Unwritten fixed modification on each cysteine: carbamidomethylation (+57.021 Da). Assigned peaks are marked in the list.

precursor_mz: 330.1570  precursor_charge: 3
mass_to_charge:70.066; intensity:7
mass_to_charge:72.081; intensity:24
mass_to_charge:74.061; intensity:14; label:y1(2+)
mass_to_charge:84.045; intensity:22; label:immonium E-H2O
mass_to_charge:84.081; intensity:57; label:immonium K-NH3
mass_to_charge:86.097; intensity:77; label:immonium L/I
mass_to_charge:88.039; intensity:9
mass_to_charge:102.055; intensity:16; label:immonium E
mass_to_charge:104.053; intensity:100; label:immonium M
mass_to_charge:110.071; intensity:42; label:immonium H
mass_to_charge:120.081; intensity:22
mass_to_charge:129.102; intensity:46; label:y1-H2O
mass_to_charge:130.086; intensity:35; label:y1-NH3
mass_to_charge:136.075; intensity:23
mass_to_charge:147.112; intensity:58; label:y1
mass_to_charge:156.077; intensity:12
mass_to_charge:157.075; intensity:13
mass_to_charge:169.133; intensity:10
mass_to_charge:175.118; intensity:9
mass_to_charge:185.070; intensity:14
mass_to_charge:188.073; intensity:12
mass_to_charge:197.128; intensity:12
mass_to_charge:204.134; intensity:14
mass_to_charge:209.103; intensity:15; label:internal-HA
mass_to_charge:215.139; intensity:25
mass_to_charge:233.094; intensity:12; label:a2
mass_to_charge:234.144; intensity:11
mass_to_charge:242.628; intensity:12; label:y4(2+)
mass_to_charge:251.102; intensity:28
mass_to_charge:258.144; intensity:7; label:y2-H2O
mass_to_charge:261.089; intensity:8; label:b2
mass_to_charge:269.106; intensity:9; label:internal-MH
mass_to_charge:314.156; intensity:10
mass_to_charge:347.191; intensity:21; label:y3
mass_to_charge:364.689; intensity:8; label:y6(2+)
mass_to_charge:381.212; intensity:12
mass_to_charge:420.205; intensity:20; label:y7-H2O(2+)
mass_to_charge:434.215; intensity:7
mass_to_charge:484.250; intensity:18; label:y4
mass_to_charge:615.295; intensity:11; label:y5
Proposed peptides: {"MELMHAEK": "very strong"}
PTMs: none; Calculated monoisotopic mass: 987.4518 Da; Intensity explained: 69%; Bond coverage: 5 of 7; Protein: U3 small nucleolar RNA-associated protein 6 homolog (UTP6, Q9NYH9); Residues: 185-192

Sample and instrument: The sample is from Homo sapiens. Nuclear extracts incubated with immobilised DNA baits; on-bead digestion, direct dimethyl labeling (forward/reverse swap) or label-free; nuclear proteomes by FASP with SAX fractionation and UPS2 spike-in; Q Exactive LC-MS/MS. Conditions of this sample: strain: K562; treatment: none (nuclear proteome); extract: nuclear extract, FASP digest; method: label-free, SAX fractionation; fraction: SAX pH 8. The protease here was trypsin. MS/MS fragmentation: HCD.